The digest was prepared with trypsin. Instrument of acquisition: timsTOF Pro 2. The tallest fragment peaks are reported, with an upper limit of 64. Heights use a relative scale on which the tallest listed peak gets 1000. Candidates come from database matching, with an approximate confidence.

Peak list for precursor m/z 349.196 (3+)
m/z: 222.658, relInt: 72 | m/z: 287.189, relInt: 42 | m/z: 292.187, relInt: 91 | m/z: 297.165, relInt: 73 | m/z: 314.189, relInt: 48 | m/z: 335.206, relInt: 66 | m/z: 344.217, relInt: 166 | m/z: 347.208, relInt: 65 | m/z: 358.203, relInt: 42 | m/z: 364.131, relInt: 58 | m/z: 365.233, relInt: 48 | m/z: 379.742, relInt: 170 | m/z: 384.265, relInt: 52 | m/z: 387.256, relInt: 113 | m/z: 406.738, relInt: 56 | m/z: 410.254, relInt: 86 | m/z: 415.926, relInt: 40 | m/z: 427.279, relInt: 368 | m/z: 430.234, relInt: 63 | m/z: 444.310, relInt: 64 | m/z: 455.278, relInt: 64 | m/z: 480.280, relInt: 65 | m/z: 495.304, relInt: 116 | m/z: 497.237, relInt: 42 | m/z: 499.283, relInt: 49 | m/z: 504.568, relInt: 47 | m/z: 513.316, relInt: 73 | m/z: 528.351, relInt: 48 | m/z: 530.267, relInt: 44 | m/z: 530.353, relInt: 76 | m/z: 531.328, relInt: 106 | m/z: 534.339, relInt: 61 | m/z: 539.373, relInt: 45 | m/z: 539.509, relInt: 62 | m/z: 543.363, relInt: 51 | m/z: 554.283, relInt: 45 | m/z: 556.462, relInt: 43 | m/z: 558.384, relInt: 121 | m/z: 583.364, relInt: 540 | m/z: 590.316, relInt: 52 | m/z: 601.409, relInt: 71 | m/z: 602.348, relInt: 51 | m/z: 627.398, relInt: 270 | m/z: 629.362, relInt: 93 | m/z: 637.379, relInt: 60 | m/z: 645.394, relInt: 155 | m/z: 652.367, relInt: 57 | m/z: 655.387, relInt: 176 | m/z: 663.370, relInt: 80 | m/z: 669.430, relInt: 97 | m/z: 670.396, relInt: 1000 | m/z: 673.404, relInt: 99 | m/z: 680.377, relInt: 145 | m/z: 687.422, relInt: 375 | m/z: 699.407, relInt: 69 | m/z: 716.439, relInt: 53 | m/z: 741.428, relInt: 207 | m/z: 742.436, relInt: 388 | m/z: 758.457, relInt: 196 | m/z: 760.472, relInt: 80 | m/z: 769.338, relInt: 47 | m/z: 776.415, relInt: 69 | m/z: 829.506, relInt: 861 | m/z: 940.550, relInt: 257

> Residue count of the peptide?
10 amino acid residues.

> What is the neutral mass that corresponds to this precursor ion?
Subtract 1.00728 from the m/z and multiply the result by 3: 1044.566 Da.

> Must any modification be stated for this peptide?
The answer is no.

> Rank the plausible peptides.
SEAASGVLRR (0.99)

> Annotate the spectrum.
{"444.31": "y3+", "222.66": "y3++", "543.36": "y4+", "687.42": "y6+", "344.22": "y6++", "758.46": "y7+", "379.74": "y7++", "829.51": "y8+", "314.19": "y2-NH3+", "427.28": "y3-NH3+", "583.36": "y5-NH3+", "292.19": "y5-NH3++", "670.40": "y6-NH3+", "335.21": "y6-H2O++", "741.43": "y7-NH3+", "406.74": "y8-NH3++", "940.55": "y9-H2O+"}